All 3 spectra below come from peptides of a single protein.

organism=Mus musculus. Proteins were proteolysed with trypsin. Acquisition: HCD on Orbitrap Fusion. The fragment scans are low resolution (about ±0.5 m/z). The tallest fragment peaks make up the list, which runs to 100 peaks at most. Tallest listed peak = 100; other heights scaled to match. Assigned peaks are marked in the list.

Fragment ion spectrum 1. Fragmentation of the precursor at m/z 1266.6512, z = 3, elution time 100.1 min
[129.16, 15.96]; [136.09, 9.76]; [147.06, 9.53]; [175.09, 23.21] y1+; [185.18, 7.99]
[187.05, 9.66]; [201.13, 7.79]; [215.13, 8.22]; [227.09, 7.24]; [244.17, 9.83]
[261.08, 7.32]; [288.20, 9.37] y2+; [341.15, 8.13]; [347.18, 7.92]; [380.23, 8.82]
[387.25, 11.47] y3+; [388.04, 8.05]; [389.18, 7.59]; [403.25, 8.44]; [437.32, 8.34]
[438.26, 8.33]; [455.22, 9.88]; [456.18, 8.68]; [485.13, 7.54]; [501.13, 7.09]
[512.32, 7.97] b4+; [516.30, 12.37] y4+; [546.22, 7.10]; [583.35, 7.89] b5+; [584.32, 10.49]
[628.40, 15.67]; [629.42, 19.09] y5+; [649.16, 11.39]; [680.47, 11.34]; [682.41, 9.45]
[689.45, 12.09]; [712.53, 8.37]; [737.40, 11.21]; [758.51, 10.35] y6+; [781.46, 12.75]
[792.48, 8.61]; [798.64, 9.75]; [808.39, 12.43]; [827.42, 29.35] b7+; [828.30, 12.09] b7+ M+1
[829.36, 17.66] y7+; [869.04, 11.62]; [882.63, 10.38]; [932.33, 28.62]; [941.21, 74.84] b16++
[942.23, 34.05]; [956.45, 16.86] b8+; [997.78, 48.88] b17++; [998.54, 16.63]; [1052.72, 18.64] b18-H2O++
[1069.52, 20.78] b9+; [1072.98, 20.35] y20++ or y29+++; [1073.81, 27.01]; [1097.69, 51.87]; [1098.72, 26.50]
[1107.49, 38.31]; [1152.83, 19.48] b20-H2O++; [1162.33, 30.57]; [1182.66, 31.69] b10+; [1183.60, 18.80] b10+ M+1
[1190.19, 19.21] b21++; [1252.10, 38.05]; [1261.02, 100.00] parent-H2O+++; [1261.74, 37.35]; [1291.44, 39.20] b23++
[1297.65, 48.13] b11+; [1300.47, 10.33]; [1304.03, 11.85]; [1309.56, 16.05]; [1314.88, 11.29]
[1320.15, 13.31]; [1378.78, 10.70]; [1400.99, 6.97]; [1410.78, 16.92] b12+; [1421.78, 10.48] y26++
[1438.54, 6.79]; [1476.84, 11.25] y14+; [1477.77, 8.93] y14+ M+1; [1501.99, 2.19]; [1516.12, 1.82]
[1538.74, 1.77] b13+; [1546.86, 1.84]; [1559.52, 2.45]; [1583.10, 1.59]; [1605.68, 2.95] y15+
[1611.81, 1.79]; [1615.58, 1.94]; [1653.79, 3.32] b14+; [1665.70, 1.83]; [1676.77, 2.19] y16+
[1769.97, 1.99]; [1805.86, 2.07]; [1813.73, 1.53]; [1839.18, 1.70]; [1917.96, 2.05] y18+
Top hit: NLQRAEDELLDLQDKVIQAEGSDSSTLAEIEVLR
Estimated confidence: almost certain

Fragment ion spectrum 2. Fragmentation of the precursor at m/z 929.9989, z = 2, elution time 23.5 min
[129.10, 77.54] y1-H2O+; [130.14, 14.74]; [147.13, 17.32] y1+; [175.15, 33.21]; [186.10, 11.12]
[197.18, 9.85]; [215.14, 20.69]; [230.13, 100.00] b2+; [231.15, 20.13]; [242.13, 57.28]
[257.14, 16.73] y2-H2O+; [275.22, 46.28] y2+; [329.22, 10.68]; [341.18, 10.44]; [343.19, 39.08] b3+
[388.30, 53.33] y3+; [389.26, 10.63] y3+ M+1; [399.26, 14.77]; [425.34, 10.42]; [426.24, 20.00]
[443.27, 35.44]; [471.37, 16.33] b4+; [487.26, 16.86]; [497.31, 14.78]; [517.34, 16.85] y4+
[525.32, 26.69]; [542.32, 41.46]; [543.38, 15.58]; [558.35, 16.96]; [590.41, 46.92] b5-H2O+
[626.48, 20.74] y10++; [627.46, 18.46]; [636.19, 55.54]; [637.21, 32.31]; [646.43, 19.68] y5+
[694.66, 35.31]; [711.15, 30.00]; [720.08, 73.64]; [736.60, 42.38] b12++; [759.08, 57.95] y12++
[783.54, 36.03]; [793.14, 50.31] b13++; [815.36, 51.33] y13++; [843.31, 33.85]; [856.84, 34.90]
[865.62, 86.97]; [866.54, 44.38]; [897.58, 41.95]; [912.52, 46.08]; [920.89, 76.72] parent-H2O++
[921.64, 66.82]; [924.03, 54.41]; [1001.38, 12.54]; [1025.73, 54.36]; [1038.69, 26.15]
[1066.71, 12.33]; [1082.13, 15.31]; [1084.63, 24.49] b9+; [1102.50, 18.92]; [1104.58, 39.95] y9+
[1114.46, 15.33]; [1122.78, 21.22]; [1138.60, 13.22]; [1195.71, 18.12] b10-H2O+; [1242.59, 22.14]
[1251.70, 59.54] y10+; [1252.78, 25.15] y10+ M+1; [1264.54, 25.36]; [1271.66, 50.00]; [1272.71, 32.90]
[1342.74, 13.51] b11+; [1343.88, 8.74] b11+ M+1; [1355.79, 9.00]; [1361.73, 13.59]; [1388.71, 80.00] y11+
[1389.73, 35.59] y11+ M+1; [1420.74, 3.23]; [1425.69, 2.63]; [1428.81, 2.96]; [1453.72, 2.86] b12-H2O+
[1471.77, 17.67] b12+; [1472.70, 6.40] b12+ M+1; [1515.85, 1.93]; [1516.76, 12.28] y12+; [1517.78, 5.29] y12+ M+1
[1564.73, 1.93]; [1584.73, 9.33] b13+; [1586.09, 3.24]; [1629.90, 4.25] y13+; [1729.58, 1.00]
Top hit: TQIKHFESLEEELKK
Estimated confidence: almost certain

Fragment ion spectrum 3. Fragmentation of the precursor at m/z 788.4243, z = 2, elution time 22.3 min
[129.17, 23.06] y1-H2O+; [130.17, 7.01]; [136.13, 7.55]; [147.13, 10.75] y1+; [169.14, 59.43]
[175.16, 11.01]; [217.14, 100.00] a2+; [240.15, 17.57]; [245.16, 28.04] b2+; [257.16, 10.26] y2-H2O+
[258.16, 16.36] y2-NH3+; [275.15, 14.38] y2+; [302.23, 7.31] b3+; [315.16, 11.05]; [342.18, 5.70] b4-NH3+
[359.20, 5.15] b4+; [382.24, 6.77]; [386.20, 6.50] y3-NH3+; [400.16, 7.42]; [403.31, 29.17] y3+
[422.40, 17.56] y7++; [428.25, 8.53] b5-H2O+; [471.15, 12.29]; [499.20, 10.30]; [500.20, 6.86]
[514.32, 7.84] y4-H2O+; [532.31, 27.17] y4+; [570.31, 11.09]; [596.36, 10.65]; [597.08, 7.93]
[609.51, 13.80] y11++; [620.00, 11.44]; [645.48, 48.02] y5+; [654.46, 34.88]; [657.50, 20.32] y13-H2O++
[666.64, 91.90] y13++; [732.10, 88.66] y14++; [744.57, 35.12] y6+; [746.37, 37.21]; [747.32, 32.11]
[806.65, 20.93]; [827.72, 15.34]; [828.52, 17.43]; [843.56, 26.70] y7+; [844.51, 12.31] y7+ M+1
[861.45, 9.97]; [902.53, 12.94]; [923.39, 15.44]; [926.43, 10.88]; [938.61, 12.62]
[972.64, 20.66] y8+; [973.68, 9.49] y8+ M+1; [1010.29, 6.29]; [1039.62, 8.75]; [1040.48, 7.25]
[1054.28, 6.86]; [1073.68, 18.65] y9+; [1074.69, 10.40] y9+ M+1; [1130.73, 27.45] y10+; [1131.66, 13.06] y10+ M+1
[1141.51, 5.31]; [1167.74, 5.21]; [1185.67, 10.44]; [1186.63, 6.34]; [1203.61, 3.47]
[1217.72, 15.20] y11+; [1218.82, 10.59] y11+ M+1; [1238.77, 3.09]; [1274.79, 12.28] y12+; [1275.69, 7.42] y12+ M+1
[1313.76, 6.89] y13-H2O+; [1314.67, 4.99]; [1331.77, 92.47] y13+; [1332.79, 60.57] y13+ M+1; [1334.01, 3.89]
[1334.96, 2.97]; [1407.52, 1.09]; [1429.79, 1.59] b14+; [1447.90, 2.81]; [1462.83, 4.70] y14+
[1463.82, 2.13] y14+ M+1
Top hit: IMGGSGTEVVLEKQK
Estimated confidence: almost certain

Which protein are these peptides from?
Leucine zipper protein 1 (Luzp1, Q8R4U7).

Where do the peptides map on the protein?
NLQRAEDELLDLQDKVIQAEGSDSSTLAEIEVLR (36-69), TQIKHFESLEEELKK (301-315), IMGGSGTEVVLEKQK (769-783).

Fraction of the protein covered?
64 of its 1068 residues (6%).